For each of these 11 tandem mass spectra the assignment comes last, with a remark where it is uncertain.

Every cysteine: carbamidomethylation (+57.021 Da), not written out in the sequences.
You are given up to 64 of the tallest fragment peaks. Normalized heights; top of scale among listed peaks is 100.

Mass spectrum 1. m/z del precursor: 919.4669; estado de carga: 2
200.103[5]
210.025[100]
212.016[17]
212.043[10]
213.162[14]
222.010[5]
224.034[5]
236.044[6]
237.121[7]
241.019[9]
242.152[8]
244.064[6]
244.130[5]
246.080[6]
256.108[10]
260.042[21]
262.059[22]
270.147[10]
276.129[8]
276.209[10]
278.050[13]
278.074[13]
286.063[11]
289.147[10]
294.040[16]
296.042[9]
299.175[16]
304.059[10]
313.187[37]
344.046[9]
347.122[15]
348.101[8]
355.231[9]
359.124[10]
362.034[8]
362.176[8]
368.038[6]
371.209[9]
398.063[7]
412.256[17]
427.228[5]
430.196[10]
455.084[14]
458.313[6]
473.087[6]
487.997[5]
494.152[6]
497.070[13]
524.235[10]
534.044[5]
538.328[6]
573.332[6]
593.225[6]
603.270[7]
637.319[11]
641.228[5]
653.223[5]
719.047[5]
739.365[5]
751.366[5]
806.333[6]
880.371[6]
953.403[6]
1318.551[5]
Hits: {"IVAQLLTSMDELTM[+15.9949]EK": 0.90}
Peaks accounted for: 524.24 = y4+, 637.32 = y5+, 213.16 = b2+, 412.26 = b4+

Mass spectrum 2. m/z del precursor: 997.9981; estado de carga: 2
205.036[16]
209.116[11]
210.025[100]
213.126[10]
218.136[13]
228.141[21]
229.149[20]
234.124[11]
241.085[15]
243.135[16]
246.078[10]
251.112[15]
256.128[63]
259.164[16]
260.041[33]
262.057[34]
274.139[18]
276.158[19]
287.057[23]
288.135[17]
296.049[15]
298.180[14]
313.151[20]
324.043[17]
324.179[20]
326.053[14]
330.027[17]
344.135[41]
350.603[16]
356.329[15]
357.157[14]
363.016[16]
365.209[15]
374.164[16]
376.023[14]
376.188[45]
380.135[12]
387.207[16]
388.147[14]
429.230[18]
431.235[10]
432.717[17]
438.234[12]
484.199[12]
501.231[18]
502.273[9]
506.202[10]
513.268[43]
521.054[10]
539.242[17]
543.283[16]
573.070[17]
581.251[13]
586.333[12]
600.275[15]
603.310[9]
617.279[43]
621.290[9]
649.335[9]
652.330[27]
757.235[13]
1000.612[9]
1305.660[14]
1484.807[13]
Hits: {"SSVIDDIIASNDILYNDK": 0.90}
Peaks accounted for: 376.19 = y3+, 539.24 = y4+, 652.33 = y5+, 274.14 = b3+, 617.28 = b6+, 256.13 = b3-H2O+

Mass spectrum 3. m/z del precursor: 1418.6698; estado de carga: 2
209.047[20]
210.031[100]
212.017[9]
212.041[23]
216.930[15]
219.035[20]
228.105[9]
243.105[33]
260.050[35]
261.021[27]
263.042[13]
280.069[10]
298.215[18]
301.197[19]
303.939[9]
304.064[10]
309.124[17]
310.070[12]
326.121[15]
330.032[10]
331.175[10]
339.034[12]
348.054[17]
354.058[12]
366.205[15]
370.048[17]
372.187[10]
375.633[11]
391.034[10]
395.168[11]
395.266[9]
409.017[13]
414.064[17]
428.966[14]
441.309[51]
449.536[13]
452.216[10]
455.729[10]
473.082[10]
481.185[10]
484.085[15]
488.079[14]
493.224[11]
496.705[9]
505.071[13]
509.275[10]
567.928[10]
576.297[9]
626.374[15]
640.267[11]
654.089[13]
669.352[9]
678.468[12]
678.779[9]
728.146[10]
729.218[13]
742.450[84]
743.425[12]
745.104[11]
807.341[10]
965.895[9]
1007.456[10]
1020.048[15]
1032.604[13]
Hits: {"ALIPLGLGDDQDADGFQTAYSEWEPK": 0.60}
Peaks accounted for: 298.22 = b3+, 395.27 = b4+, 678.47 = b7+

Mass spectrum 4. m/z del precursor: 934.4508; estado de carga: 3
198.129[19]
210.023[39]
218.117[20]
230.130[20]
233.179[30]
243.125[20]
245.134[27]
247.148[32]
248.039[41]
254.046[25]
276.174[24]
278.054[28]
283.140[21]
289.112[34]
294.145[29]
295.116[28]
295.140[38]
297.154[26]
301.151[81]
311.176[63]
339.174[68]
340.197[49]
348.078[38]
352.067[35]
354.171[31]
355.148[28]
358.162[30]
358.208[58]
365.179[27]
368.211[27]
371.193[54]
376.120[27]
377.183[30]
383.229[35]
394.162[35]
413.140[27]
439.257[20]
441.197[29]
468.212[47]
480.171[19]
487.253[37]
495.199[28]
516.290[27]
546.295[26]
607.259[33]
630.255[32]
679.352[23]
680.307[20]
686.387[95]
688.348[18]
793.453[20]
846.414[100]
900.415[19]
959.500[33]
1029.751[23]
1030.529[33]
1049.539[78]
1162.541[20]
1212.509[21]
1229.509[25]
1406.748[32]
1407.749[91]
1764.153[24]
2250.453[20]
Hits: {"NSVYMGSAAMAEFLADIALCPLEATR": 0.60}
Peaks accounted for: 686.39 = y6+, 846.41 = y7+, 959.50 = y8+, 1030.53 = y9+, 301.15 = b3+, 1212.51 = b12+, 283.14 = b3-H2O+

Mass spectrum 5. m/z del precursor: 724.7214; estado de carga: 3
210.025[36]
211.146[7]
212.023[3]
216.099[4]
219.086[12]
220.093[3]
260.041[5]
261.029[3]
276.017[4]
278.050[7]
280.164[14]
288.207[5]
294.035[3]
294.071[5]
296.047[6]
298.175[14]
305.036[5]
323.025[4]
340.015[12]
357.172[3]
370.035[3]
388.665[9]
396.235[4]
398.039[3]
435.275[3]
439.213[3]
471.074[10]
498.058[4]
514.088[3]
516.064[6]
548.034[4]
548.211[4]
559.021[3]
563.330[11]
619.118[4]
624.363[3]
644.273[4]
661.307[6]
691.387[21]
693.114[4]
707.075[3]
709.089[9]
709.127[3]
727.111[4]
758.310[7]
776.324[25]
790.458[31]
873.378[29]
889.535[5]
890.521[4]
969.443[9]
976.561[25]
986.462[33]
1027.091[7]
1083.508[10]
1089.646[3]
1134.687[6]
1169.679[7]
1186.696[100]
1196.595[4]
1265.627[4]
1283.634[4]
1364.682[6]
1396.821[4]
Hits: {"NTANM[+15.9949]IDPLPLSVVQQFIR": 0.99}
Peaks accounted for: 288.21 = y2+, 435.28 = y3+, 563.33 = y4+, 691.39 = y5+, 790.46 = y6+, 889.54 = y7+, 976.56 = y8+, 1089.65 = y9+, 1186.70 = y10+, 1396.82 = y12+, 216.10 = b2+, 548.21 = b5+, 661.31 = b6+, 776.32 = b7+, 873.38 = b8+, 986.46 = b9+, 1083.51 = b10+, 1196.60 = b11+, 1283.63 = b12+, 1169.68 = y10-NH3+, 644.27 = b6-NH3+, 758.31 = b7-H2O+, 969.44 = b9-NH3+, 1265.63 = b12-H2O+, 1364.68 = b13-H2O+, 211.15 = int(PL), 280.16 = int(PLS-H2O), 298.18 = int(PLS)

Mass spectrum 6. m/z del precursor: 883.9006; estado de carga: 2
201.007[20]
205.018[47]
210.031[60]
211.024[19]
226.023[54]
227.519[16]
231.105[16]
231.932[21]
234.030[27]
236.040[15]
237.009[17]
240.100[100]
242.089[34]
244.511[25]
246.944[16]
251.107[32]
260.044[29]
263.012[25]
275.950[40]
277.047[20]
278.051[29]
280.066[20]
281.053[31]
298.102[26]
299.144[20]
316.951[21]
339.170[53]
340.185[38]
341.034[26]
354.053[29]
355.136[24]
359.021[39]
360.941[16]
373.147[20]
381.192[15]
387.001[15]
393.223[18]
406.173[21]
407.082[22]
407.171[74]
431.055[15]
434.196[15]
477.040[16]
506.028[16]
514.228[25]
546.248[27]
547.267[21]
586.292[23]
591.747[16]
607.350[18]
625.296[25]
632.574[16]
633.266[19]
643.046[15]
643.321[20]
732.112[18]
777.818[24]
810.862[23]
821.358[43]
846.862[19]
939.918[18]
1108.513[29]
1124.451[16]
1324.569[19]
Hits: {"QQVSSESSLSTSNPCR": 0.90}
Peaks accounted for: 546.25 = y4+, 633.27 = y5+, 821.36 = y7+, 1108.51 = y10+, 1324.57 = y12+, 810.86 = y15-H2O++, 240.10 = b2-NH3+, 339.17 = b3-NH3+

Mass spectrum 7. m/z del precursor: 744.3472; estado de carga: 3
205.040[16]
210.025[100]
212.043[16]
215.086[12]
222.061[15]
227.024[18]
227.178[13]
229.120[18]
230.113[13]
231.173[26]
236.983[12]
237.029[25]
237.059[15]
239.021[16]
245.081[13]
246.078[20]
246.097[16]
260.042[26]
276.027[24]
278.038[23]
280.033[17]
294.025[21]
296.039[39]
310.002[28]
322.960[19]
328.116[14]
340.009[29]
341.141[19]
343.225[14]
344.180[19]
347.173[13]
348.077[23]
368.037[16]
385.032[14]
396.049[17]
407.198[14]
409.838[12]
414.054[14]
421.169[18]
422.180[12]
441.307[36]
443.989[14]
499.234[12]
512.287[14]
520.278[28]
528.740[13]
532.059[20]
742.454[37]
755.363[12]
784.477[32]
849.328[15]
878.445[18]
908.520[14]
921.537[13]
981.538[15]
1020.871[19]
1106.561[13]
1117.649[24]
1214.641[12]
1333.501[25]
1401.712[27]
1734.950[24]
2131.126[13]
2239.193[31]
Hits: {"QAFDEEEYIDLMNIIMEK": 0.90}
Peaks accounted for: 407.20 = y3+, 520.28 = y4+, 878.45 = y7+, 1106.56 = y9+, 347.17 = b3+, 849.33 = b7+

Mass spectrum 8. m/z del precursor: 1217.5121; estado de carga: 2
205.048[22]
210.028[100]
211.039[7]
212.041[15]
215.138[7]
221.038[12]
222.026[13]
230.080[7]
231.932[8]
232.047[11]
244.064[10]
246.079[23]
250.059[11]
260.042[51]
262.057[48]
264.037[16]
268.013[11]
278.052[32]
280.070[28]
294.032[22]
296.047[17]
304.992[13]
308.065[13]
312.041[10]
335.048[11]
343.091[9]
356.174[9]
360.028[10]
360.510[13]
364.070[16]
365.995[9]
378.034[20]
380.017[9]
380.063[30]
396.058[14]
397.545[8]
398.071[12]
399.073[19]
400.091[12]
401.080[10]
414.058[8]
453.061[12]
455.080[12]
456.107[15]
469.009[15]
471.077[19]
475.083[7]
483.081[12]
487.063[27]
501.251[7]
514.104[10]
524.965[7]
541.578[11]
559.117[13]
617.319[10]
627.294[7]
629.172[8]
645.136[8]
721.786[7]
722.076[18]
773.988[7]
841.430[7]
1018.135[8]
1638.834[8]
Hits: {"TQTGDDEDDVNEYFSTNNLEK": 0.60}
Peaks accounted for: 617.32 = y5+

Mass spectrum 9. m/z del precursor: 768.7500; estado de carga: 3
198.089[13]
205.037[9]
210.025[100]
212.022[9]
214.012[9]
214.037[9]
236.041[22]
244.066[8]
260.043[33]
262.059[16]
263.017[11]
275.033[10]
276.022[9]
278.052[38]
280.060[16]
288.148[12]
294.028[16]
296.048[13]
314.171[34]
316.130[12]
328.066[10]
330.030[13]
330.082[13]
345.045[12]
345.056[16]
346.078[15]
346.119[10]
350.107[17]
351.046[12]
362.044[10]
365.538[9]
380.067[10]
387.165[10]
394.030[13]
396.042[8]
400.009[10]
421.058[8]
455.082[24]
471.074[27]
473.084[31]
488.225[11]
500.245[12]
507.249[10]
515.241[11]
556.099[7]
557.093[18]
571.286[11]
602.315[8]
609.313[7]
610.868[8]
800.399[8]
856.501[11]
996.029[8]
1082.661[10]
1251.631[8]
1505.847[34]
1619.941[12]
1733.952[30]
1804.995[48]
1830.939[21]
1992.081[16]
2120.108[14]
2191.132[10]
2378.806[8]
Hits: {"IAEWADITNAHGVVGPGIVSGLK": 0.90}
Peaks accounted for: 1082.66 = y12+, 1505.85 = y16+, 1733.95 = y18+, 1805.00 = y19+, 996.03 = y20++, 2120.11 = y21+, 2191.13 = y22+, 314.17 = b3+, 500.25 = b4+, 571.29 = b5+, 387.17 = int(AEW)

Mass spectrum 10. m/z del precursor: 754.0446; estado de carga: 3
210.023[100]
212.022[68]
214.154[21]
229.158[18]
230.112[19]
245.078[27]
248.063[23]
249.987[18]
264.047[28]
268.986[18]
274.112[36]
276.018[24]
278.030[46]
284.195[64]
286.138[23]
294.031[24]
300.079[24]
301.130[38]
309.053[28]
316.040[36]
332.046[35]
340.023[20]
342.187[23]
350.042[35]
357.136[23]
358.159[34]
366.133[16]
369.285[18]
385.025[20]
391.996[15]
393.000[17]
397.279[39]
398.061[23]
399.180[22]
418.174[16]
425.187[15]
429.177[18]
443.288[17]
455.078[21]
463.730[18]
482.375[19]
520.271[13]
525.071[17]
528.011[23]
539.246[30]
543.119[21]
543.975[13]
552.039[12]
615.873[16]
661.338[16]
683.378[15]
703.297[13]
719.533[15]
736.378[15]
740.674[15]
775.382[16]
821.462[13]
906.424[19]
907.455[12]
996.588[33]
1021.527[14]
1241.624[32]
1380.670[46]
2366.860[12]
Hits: {"QPGSTIVAGDIMAIMTLDDPSK": 0.60}
Peaks accounted for: 775.38 = y7+, 906.42 = y8+, 683.38 = b7+, 1241.62 = b13+, 1021.53 = b11-H2O+

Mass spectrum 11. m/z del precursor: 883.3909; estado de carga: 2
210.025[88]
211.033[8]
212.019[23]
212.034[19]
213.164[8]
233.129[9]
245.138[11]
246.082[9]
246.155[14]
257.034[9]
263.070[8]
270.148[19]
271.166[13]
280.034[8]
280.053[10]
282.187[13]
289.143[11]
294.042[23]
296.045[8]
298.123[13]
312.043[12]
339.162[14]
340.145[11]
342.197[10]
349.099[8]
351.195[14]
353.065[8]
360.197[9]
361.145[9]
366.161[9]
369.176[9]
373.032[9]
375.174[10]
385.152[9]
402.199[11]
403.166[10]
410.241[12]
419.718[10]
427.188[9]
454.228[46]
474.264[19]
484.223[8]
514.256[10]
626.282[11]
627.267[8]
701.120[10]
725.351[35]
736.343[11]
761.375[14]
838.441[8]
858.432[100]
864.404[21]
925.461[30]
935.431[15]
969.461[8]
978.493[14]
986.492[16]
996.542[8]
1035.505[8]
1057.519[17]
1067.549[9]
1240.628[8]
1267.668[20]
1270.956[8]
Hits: {"[-17.0265]-QGFSVDDVAQSLNCSR": 0.90}
Peaks accounted for: 736.34 = y6+, 864.40 = y7+, 935.43 = y8+, 403.17 = b4+, 298.12 = b3-H2O+, 385.15 = b4-H2O+, 484.22 = b5-H2O+

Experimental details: Taxonomy: Saccharomyces cerevisiae. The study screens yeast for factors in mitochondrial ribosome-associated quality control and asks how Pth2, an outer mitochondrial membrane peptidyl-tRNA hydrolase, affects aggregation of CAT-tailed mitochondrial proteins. The peptides result from digestion with trypsin. MS used: impact II. Processing: isotope clusters collapsed and converted to charge 1; other peaks left as measured.